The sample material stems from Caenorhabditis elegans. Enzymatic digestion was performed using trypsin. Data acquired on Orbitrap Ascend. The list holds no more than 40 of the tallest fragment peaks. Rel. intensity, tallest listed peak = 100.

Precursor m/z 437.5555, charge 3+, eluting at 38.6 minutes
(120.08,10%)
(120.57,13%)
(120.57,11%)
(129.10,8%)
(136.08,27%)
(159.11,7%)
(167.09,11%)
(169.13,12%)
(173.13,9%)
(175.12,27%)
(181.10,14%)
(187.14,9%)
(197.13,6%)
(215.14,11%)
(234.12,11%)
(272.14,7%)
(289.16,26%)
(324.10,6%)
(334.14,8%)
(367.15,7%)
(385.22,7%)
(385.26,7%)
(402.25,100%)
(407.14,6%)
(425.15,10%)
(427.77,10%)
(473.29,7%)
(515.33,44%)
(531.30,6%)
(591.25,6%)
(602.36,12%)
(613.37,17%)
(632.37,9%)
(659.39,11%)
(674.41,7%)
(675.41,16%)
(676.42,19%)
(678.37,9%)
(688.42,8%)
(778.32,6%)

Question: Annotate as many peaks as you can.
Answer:
mz,ion
136.08,Imm-Y
175.12,y1
187.14,internal TL-CO
197.13,internal TL-H2O
215.14,internal TL
272.14,y2-NH3
289.16,y2
324.10,b2
385.22,y3-NH3
402.25,y3
407.14,b3-H2O
425.15,b3
515.33,y4
602.36,y5
659.39,y6
778.32,b7-H2O

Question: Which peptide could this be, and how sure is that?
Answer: YC[+57.0215]TLNGSILNR (99%)